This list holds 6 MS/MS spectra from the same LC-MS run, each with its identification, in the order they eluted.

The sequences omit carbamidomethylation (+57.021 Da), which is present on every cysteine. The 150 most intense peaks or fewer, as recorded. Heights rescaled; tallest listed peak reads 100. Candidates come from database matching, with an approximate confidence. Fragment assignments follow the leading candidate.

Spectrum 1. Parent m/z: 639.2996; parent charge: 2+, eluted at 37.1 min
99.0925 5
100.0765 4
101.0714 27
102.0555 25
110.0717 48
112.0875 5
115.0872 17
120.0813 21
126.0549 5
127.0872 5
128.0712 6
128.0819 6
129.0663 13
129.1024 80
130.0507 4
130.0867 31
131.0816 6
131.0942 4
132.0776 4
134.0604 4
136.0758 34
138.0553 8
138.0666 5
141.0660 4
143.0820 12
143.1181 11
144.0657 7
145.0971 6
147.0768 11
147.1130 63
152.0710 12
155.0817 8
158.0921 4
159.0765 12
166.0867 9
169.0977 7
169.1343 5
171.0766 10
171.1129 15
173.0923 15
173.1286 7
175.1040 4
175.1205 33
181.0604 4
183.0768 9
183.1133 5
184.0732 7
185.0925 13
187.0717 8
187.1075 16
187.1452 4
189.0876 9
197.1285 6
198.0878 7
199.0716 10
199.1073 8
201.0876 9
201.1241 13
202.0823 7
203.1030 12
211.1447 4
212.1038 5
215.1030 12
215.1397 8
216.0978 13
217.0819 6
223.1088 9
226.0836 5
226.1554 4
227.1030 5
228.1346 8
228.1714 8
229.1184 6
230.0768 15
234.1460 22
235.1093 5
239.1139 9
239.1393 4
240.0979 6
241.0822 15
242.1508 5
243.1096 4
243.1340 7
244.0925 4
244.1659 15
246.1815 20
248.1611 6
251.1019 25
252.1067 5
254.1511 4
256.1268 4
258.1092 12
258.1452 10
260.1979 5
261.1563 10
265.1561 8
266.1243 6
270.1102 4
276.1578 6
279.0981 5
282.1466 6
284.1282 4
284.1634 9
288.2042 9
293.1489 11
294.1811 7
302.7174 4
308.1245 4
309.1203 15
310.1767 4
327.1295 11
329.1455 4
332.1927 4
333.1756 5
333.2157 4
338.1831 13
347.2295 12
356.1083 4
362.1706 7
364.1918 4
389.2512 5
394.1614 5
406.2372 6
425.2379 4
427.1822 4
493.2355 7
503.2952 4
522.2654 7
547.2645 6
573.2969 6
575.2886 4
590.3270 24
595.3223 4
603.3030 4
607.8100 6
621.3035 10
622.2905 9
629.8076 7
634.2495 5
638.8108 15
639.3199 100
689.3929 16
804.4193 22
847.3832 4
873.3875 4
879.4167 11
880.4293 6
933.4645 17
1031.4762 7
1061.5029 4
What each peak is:
175.1205: y1 +R
288.2042: y2 +I
389.2512: y3 +T
503.2952: y4 +N
590.3270: y5 +S
689.3929: y6 +V
804.4193: y7 +D
933.4645: y8 +E
217.0819: b2 +ES
158.0921: y1-NH3
573.2969: y5-NH3
522.2654: y9-H2O++
199.0716: b2-H2O
327.1295: b3-H2O
102.0555: a1
189.0876: a2
101.0714: immonium Q
112.0875: immonium R-NH3
Sequence: ESQEDVSNTIR (90%)
Elemental formula: C50H84N16O23; Calculated monoisotopic mass: 1276.5895 Da; Bond coverage: 9 of 10; Order not fixed by the main ion series: E1-S2

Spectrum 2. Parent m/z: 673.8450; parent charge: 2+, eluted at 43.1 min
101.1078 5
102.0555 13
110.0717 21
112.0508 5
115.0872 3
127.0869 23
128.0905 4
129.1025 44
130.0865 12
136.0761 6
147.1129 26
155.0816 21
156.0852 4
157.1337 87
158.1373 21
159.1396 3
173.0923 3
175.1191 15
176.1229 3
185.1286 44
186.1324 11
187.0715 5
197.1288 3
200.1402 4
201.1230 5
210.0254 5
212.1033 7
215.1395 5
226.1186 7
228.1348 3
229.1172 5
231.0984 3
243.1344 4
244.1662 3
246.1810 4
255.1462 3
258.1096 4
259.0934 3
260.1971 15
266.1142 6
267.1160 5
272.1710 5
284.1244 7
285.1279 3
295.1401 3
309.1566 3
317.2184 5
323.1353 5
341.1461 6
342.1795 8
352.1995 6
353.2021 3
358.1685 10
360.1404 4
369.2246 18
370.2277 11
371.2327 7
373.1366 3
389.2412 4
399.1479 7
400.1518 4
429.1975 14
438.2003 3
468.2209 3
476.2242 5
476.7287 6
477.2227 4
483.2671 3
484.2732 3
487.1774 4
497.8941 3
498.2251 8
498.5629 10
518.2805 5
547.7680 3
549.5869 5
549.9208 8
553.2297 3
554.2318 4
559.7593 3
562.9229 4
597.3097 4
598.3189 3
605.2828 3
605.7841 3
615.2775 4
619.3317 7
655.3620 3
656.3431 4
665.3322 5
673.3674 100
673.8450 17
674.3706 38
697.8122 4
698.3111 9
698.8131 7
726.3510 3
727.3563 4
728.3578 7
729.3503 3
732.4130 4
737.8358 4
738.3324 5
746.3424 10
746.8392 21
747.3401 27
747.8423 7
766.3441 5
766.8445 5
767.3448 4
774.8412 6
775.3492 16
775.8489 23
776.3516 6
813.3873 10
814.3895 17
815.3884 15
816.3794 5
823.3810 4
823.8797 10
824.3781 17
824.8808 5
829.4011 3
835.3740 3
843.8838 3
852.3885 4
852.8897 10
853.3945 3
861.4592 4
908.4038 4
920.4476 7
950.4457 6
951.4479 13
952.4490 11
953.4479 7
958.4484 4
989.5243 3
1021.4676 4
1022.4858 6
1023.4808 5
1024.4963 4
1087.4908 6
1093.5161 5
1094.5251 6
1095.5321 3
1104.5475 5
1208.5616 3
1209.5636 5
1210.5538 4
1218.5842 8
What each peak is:
147.1129: y1 +K
260.1971: y2 +L
389.2412: y3 +E
518.2805: y4 +E
619.3317: y5 +T
732.4130: y6 +I
861.4592: y7 +E
989.5243: y8 +Q
1104.5475: y9 +D
1218.5842: y10 +N
358.1685: b3 +KND
615.2775: b5 +QE
728.3578: b6 +I
829.4011: b7 +T
958.4484: b8 +E
1087.4908: b9 +E
129.1025: y1-H2O
130.0865: y1-NH3
226.1186: b2-NH3
341.1461: b3-NH3
468.2209: b4-H2O
101.1078: a1
665.3322: parent-NH3++
673.8450: parent++
102.0555: immonium E
Sequence: KNDQEITEELK (99%)
Elemental formula: C56H95N15O23; Calculated monoisotopic mass: 1345.6725 Da; Bond coverage: 10 of 10; Order not fixed by the main ion series: none
Apparently also in the isolation window: ALEGPGPGEDAAHSENNPPR/3 at m/z 672.31, with y1 175.1191, b2 185.1286, y2 272.1710, y3 369.2246, y4 483.2671, y5 597.3097, y6 726.3510, y7 813.3873, y8 950.4457

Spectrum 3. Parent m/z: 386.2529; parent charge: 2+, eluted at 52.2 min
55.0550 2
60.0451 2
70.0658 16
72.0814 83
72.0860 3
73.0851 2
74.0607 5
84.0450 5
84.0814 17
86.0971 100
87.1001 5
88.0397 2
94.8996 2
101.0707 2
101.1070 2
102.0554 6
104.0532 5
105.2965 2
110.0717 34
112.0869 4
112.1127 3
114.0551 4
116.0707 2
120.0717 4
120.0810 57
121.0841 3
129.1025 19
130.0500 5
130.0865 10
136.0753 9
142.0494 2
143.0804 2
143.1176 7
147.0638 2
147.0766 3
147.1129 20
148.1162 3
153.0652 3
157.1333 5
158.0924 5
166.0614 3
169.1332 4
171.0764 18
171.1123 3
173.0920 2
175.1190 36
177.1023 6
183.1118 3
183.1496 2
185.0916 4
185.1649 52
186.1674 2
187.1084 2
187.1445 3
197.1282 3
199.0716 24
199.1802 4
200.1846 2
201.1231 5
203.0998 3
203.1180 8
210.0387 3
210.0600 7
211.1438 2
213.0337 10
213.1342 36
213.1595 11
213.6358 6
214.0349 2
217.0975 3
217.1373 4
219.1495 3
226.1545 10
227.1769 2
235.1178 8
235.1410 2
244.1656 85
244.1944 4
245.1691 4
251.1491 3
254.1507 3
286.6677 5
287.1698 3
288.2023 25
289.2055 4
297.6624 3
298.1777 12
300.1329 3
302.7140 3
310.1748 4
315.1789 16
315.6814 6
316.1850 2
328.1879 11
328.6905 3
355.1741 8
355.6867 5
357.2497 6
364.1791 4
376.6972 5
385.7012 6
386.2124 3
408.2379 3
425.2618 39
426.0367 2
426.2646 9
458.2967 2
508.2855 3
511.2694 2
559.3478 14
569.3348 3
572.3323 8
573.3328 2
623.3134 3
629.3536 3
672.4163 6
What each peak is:
147.1129: y1 +K
244.1656: y2 +P
357.2497: y3 +I
458.2967: y4 +T
559.3478: y5 +T
213.1595: b2 +VL
129.1025: y1-H2O
130.0865: y1-NH3
226.1545: y2-H2O
185.1649: a2
298.1777: int. LTT-H2O
316.1850: int. LTT
70.0658: immonium P
72.0814: immonium V
74.0607: immonium T
84.0814: immonium K-NH3
86.0971: immonium L/I
101.1070: immonium K
73.0851: immonium V isotope
87.1001: immonium L/I isotope
148.1162: y1 isotope
186.1674: a2 isotope
245.1691: y2 isotope
Sequence: VLTTIPK (99%)
Elemental formula: C36H66N8O10; Calculated monoisotopic mass: 770.4902 Da; Bond coverage: 5 of 6; Order not fixed by the main ion series: V1-L2

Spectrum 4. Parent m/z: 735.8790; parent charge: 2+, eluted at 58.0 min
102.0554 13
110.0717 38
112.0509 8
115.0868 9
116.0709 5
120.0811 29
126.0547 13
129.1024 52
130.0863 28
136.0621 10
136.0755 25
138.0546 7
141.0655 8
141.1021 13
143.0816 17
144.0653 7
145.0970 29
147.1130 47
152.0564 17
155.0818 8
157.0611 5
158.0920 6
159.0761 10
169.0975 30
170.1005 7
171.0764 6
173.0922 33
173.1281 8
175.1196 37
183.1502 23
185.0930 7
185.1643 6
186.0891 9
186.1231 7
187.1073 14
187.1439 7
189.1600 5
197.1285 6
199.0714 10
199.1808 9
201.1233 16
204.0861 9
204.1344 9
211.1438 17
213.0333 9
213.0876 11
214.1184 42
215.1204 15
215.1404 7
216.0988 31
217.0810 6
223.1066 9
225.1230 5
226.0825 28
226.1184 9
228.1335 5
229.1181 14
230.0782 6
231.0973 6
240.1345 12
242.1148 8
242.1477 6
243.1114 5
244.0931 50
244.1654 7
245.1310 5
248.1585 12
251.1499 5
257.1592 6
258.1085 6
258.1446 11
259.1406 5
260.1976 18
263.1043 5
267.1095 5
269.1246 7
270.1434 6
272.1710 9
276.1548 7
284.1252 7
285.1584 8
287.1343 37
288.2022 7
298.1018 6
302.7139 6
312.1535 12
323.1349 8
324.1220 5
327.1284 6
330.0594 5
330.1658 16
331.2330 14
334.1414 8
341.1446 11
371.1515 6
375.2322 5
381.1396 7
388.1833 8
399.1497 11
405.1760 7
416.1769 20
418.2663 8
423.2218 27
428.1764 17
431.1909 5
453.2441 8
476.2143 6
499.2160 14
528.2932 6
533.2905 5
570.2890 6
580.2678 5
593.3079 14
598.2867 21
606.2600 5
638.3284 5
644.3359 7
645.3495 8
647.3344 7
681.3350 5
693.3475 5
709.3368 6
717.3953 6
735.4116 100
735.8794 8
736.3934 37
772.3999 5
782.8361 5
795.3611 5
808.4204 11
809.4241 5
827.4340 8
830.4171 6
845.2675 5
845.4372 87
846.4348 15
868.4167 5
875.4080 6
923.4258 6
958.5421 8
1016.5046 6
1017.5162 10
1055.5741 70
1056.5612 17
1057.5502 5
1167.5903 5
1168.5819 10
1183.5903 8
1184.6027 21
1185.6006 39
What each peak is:
147.1130: y1 +K
248.1585: y2 +T
418.2663: y4 +AV
533.2905: y5 +D
647.3344: y6 +N
845.4372: y8 +PT
423.2218: y8++
1055.5741: y10 +PL
528.2932: y10++
173.0922: b2 +TA
287.1343: b3 +N
416.1769: b4 +E
129.1024: y1-H2O
130.0863: y1-NH3
827.4340: y8-H2O
1167.5903: y11-NH3
155.0818: b2-H2O
269.1246: b3-H2O
399.1497: b4-NH3
145.0970: a2
259.1406: a3
388.1833: a4
735.8794: parent++
323.1349: int. NEP-H2O
341.1446: int. NEP
428.1764: int. PTND
499.2160: int. PTNDA
598.2867: int. PTNDAV
102.0554: immonium E
846.4348: y8 isotope
Sequence: TANEPLPTNDAVTK (99%)
Elemental formula: C62H103N17O24; Calculated monoisotopic mass: 1469.7362 Da; Bond coverage: 9 of 13; Order not fixed by the main ion series: T1-A2, P5-L6, P7-T8, A11-V12

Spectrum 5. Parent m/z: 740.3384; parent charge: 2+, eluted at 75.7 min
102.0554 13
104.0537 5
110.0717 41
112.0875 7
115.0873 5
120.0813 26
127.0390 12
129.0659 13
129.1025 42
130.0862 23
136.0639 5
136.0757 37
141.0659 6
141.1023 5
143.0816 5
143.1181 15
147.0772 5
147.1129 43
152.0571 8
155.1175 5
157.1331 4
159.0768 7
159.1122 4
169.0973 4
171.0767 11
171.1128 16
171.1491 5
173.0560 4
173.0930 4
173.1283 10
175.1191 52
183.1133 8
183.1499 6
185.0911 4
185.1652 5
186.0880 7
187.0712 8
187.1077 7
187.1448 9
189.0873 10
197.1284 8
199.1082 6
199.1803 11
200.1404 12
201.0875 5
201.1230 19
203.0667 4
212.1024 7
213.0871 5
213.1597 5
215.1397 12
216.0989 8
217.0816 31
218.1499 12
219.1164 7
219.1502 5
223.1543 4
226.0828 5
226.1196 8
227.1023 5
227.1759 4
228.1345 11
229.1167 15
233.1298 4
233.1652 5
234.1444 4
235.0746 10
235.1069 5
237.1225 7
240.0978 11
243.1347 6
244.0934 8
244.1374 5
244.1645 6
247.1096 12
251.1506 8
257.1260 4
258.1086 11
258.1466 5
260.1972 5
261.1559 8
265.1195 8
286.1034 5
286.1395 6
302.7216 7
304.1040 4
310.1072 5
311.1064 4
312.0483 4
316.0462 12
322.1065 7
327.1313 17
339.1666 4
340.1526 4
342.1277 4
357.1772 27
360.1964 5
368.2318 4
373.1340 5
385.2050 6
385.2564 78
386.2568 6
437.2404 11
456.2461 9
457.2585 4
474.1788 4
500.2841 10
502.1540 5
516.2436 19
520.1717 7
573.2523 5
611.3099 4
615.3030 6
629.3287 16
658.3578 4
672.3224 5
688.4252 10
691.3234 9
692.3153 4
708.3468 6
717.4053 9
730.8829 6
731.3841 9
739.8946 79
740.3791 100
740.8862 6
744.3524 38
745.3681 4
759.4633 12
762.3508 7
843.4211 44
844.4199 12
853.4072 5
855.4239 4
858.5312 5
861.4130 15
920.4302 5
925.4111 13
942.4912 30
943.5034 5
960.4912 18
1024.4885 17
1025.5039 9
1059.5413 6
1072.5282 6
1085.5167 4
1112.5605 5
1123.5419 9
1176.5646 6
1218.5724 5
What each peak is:
175.1191: y1 +R
385.2564: y3 +PL
500.2841: y4 +D
629.3287: y5 +E
744.3524: y6 +D
843.4211: y7 +V
942.4912: y8 +V
1176.5646: y10 +SM(+15.99)
217.0816: b2 +TD
368.2318: y3-NH3
611.3099: y5-H2O
1112.5605: y10-CH4SO
286.1034: b3-H2O
373.1340: b4-H2O
520.1717: b5-H2O
573.2523: b6-CH4SO
672.3224: b7-CH4SO
189.0873: a2
322.1065: int. SSM(+15.99)
342.1277: int. EDP
102.0554: immonium E
104.0537: immonium M
112.0875: immonium R-NH3
386.2568: y3 isotope
844.4199: y7 isotope
Sequence: TDSSM(+15.99)VVDEDPLR (99%)
Elemental formula: C59H98N16O26S; Calculated monoisotopic mass: 1478.6559 Da; Bond coverage: 9 of 12; Order not fixed by the main ion series: T1-D2, S4-M5, P11-L12

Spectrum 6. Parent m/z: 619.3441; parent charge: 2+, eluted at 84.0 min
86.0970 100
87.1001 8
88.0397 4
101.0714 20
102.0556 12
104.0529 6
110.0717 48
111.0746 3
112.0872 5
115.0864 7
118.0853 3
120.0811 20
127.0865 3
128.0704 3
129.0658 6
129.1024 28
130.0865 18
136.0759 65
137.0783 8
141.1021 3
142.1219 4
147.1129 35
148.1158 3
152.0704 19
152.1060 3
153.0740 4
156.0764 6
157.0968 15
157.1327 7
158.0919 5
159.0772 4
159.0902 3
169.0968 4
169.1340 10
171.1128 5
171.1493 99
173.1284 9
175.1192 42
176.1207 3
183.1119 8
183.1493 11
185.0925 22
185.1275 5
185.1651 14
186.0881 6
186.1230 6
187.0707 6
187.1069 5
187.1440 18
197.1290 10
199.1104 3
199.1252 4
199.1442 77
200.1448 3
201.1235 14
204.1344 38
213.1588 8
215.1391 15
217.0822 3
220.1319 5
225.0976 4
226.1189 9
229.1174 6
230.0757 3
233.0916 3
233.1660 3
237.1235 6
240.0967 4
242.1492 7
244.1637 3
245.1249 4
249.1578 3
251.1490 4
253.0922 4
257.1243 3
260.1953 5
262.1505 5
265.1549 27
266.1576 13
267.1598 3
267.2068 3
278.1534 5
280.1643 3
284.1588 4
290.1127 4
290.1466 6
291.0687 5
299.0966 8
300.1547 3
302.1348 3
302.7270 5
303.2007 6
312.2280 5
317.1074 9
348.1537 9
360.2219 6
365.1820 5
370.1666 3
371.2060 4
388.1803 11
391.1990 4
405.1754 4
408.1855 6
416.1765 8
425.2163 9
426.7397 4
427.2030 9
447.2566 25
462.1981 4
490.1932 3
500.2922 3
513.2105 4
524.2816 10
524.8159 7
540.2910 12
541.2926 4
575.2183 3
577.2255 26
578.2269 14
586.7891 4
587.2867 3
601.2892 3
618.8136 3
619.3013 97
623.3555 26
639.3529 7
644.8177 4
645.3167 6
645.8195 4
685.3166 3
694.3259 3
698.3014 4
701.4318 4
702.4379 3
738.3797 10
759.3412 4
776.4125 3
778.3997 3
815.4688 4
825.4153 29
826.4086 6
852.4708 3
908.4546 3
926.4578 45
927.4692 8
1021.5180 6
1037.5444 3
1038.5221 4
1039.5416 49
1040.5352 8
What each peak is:
175.1192: y1 +R
262.1505: y2 +S
425.2163: y3 +Y
524.2816: y4 +V
623.3555: y5 +V
738.3797: y6 +D
825.4153: y7 +S
926.4578: y8 +T
1039.5416: y9 +L
199.1442: b2 +VV
312.2280: b3 +L
158.0919: y1-NH3
245.1249: y2-NH3
408.1855: y3-NH3
908.4546: y8-H2O
171.1493: a2
185.1651: int. VL-CO
187.1440: int. LT-CO
197.1290: int. LT-H2O
213.1588: int. VL
215.1391: int. LT
302.1348: int. SDV
86.0970: immonium L/I
88.0397: immonium D
112.0872: immonium R-NH3
136.0759: immonium Y
87.1001: immonium L/I isotope
137.0783: immonium Y isotope
176.1207: y1 isotope
927.4692: y8 isotope
Sequence: VVLTSDVVYSR (99%)
Elemental formula: C55H92N14O18; Calculated monoisotopic mass: 1236.6714 Da; Bond coverage: 9 of 10; Order not fixed by the main ion series: none

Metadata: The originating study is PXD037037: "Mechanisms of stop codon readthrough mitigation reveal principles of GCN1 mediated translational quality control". Species listed for the study: Caenorhabditis elegans and Homo sapiens. Proteins were cut into peptides with trypsin. Acquired on Q Exactive HF with HCD.